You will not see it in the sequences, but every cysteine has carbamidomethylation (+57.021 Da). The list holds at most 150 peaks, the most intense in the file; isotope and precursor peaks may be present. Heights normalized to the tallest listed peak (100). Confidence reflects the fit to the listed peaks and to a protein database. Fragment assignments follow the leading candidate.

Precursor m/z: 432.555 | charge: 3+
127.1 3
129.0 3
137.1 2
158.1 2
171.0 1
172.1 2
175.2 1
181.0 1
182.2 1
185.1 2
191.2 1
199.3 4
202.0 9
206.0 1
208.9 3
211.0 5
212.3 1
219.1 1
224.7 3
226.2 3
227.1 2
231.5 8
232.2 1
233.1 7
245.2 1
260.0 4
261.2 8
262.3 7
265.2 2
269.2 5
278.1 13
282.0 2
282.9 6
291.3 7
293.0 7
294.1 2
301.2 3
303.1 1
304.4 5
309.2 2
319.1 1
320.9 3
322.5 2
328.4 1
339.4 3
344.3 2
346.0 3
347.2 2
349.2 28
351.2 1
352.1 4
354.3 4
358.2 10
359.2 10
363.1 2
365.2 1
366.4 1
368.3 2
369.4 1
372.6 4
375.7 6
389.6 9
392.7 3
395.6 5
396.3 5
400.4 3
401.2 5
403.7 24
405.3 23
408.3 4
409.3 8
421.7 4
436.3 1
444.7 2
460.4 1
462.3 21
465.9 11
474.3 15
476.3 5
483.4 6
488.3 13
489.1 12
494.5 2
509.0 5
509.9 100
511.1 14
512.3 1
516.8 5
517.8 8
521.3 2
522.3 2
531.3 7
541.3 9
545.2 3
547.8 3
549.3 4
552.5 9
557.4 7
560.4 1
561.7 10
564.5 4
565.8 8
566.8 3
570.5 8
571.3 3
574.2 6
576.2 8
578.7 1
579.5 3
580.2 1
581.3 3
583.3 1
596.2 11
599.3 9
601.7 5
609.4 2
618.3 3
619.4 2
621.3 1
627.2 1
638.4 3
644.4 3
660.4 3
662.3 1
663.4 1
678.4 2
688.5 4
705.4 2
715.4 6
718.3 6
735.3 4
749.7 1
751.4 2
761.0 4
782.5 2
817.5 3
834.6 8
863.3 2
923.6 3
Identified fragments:
349.2	y3
462.3	y4
715.4	y7
358.2	y7++
509.9	y9++
278.1	b2
581.3	b4
678.4	b5
735.3	b6
474.3	b8++
517.8	b9++
561.7	b10++
261.2	b2-NH3
359.2	b6-H2O++
552.5	b10-H2O++
Best candidate: M(diox)NFRPGVLSSR
Confidence: fairly high, 90%
Chemical formula: C54H90N18O17S | Calculated monoisotopic mass: 1294.6452 Da | Cleavages seen: 8 of 10 | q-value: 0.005 | Protein match: Inter-alpha-trypsin inhibitor heavy chain H4 (ITIH4, Q14624) | Protein's organism: Homo sapiens | Precursor neutral mass: 1294.643 Da

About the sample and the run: Sample organism: Homo sapiens. Experimental condition: material: blood plasma, immunodepleted of 14 abundant proteins. Digested with trypsin. Acquisition: CID on LTQ Orbitrap Elite. The fragment scans are low resolution (about ±0.5 m/z).